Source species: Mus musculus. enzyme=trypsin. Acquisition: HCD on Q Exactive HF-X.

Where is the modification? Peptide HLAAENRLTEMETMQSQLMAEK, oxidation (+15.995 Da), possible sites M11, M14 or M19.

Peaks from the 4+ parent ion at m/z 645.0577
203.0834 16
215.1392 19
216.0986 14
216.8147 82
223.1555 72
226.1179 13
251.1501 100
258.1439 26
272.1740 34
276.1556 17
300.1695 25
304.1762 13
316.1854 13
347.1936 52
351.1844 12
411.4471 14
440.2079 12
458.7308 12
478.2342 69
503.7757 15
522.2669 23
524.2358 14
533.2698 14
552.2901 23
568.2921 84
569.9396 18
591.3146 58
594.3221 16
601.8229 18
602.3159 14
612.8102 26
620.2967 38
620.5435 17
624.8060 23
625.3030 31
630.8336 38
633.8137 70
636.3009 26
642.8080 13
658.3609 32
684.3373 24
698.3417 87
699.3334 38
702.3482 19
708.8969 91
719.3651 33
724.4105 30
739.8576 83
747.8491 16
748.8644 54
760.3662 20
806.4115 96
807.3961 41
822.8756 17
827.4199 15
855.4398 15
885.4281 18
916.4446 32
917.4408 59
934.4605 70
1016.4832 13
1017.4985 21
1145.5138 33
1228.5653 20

HLAAENRLTEMETM(+15.99)QSQLMAEK, with M14 as the site. What is seen for b11 2+ at 633.8137, b12 2+ at 698.3417 and b13 2+ at 748.8644 fits M14 and does not fit M11. y4 at 478.2342, y7 at 806.4115 and y8 at 934.4605: consistent with M14, not with M19.

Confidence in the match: near certain, 99%
Annotated peaks: 203.08 internal MA; 215.14 internal LT; 216.10 internal QS; 223.16 a2; 251.15 b2; 258.14 y2-H2O; 276.16 y2; 304.18 b3-H2O; 347.19 y3; 351.18 y6-H2O 2+; 458.73 y8-H2O 2+; 478.23 y4; 503.78 b9 2+; 522.27 b5; 568.29 b10 2+; 591.31 y5; 620.30 b16 3+; 624.81 b11-H2O 2+; 625.30 b11-NH3 2+; 633.81 b11 2+; 636.30 b6; 698.34 b12 2+; 702.35 y6-NH3; 719.37 y6; 739.86 b13-H2O 2+; 748.86 b13 2+; 806.41 y7; 916.44 y8-H2O; 917.44 y8-NH3; 934.46 y8; 1017.50 y9-CH4SO